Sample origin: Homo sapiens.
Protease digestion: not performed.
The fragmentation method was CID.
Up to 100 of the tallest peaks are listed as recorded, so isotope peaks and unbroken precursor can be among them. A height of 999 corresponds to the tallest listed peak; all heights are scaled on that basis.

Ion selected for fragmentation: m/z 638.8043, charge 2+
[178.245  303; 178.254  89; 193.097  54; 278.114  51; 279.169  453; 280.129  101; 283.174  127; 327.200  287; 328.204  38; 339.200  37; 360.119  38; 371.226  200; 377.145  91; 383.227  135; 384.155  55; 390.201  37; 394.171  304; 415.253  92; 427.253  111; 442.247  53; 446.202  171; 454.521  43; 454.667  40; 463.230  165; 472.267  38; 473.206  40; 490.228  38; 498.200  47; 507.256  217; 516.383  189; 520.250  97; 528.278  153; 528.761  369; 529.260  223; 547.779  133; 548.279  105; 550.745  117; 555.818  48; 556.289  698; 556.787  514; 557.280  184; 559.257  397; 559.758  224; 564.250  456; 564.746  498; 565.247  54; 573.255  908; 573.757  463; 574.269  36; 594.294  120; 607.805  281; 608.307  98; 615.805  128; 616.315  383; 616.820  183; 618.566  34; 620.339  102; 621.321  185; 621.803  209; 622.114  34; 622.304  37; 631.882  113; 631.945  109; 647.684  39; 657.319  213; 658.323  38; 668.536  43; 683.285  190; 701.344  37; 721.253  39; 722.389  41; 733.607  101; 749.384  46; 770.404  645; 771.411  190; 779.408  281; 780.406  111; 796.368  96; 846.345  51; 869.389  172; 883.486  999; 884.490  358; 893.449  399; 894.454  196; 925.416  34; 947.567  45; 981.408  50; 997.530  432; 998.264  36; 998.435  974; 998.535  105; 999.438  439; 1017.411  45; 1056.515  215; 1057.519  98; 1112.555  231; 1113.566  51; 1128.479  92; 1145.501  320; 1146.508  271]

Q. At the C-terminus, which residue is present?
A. That is leucine or isoleucine (L/I).

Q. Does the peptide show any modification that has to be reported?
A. Modifications to report: none.

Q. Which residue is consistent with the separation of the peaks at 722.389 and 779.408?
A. The residue mass of glycine (G) is 57.021, which matches the gap of 57.019.

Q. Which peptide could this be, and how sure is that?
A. GYYNGKWEFL
Conf.: 0.99
Close rivals: nothing close

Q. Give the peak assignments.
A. 193.097 -> a2, 279.169 -> y2, 384.155 -> b3, 390.201 -> y6²⁺, 463.230 -> int YNGK, 498.200 -> b4, 520.250 -> y8-NH3²⁺, 528.761 -> y8²⁺, 529.260 -> y8²⁺ isotope, 564.250 -> b9-H2O²⁺, 564.746 -> b9-NH3²⁺, 565.247 -> b9-NH3²⁺ isotope, 573.255 -> b9²⁺, 573.757 -> b9²⁺ isotope, 594.294 -> y4, 722.389 -> y5, 779.408 -> y6, 780.406 -> y6 isotope, 869.389 -> b7, 893.449 -> y7, 894.454 -> y7 isotope, 981.408 -> b8-NH3, 998.435 -> b8, 999.438 -> b8 isotope, 1056.515 -> y8, 1057.519 -> y8 isotope, 1128.479 -> b9-NH3, 1145.501 -> b9, 1146.508 -> b9 isotope
Likely interfering peptide: REIEELLNNF (2+), giving 280.129 -> y2, 394.171 -> y3, 507.256 -> y4, 528.278 -> b4, 620.339 -> y5, 657.319 -> b5, 749.384 -> y6, 770.404 -> b6, 883.486 -> b7, 997.530 -> b8